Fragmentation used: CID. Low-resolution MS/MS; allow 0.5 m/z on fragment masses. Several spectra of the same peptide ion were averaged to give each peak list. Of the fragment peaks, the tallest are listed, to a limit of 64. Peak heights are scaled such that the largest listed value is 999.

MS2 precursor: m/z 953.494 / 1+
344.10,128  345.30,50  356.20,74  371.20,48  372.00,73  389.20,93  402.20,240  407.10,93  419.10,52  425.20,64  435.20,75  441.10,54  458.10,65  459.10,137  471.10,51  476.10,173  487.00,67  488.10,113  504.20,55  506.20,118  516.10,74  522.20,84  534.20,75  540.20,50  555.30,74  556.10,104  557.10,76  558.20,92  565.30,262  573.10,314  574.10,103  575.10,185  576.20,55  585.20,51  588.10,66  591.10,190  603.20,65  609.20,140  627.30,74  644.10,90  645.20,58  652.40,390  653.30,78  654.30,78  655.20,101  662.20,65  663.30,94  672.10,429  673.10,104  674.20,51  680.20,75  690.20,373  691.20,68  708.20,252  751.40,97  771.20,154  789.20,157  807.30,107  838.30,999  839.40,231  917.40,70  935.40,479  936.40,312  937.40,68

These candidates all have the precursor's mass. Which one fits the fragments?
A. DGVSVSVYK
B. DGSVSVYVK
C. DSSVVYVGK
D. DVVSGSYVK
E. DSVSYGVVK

E, DSVSYGVVK.

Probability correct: 0.99
Fragment matches: 402.20: y4, 565.30: y5, 652.40: y6, 751.40: y7, 838.30: y8, 389.20: b4, 609.20: b6, 708.20: b7, 807.30: b8, 534.20: b5-H2O, 591.10: b6-H2O, 690.20: b7-H2O, 935.40: precursor-H2O, 653.30: y6 isotope, 691.20: b7-H2O isotope, 839.40: y8 isotope